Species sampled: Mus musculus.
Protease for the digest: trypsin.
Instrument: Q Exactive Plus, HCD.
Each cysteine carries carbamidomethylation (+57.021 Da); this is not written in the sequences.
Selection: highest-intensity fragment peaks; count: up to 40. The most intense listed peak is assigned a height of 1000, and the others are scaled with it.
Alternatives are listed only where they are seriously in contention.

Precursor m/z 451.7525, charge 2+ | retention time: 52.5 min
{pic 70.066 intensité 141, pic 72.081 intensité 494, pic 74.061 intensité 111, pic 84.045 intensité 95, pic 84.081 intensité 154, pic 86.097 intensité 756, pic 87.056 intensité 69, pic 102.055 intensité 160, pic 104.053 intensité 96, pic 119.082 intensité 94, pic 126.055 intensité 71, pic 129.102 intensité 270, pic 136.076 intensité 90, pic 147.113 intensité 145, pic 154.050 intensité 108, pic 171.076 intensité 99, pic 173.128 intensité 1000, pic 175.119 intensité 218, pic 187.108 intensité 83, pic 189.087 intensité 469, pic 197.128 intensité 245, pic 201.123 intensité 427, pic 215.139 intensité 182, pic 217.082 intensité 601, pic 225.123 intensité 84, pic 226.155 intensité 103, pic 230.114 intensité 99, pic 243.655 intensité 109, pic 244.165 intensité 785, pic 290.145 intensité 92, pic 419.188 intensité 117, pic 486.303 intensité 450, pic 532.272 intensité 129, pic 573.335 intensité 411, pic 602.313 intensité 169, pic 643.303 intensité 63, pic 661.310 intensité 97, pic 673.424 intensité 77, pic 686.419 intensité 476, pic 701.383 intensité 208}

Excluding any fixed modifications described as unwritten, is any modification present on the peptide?
No.

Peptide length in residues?
8 residues long.

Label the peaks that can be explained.
175.119 is y1; 486.303 is y4; 243.655 is y4++; 573.335 is y5; 686.419 is y6; 217.082 is b2; 189.087 is a2; 70.066 is P immonium; 74.061 is T immonium; 84.045 is E-H2O immonium; 86.097 is L/I immonium; 102.055 is E immonium

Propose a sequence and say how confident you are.
SELSPITR
P(correct): 0.98
Other candidates: n/a

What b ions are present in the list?
b2.

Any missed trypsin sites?
None present.

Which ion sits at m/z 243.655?
At m/z 243.655 the ion is y4++, which denotes the last 4 residues (PITR), charge 2+.

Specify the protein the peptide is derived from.
Adenomatous polyposis coli protein (Apc, Q61315), residues 2280 to 2287.